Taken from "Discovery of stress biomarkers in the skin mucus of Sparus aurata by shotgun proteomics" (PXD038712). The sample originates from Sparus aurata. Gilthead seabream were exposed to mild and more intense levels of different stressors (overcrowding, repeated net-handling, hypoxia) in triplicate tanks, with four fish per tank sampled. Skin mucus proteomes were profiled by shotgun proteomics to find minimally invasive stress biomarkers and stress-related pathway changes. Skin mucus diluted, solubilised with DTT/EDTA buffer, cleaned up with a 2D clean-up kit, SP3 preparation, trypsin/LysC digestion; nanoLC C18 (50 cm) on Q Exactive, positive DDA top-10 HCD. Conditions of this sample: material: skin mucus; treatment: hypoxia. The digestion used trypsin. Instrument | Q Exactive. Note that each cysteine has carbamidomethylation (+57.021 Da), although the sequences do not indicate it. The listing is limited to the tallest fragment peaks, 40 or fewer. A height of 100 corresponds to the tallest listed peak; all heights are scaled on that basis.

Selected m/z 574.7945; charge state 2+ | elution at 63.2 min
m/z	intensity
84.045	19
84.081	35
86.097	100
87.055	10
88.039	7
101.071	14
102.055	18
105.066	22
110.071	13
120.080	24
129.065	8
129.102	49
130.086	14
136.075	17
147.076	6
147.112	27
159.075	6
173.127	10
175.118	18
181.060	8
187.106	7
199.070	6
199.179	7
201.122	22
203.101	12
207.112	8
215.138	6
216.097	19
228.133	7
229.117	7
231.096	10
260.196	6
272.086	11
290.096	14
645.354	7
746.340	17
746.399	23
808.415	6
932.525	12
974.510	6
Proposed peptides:
1) SSDITEEVLR 99%
Modified residues: none
Error: +2.1 ppm
Bond coverage: 5 of 9
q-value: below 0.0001
From protein: Methyl-CpG binding domain protein 2 (MBD2, A0A671V981)
Observed mass: 1147.574 Da
Explained peaks:
y1	175.118
y5	645.354
y6	746.399
y8	974.510
b3	290.096
b3-H2O	272.086
a2	147.076
immonium E-H2O	84.045
immonium L/I	86.097
immonium D	88.039
immonium E	102.055